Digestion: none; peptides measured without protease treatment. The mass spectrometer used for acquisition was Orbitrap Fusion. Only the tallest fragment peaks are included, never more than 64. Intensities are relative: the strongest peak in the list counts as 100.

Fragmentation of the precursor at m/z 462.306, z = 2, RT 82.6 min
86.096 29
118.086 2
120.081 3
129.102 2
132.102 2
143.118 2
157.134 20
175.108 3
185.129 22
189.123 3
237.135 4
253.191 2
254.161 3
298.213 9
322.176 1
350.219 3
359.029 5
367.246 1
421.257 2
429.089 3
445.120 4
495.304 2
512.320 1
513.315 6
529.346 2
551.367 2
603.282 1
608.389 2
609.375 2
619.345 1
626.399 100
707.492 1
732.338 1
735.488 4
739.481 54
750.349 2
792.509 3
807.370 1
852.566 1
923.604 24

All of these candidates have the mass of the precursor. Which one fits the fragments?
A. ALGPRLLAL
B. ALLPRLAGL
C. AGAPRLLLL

Choice B, ALLPRLAGL.

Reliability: secure, 99%
Peak assignments: 132.102 y1 +L, 189.123 y2 +G, 529.346 y5 +RLA, 626.399 y6 +P, 739.481 y7 +L, 852.566 y8 +L, 185.129 b2 +AL, 298.213 b3 +L, 551.367 b5 +PR, 735.488 b7 +LA, 792.509 b8 +G, 512.320 y5-NH3, 609.375 y6-NH3, 157.134 a2, 707.492 a7, 923.604 p, 254.161 int PR, 367.246 int LPR, 495.304 int PRLAG, 86.096 imm(L/I)
Likely interfering peptide: GTM[Oxidation]PSIFGV/2 at m/z 462.73, with 118.086 y1, 175.108 y2, 322.176 y3, 603.282 b6, 619.345 y6, 750.349 b7, 807.370 b8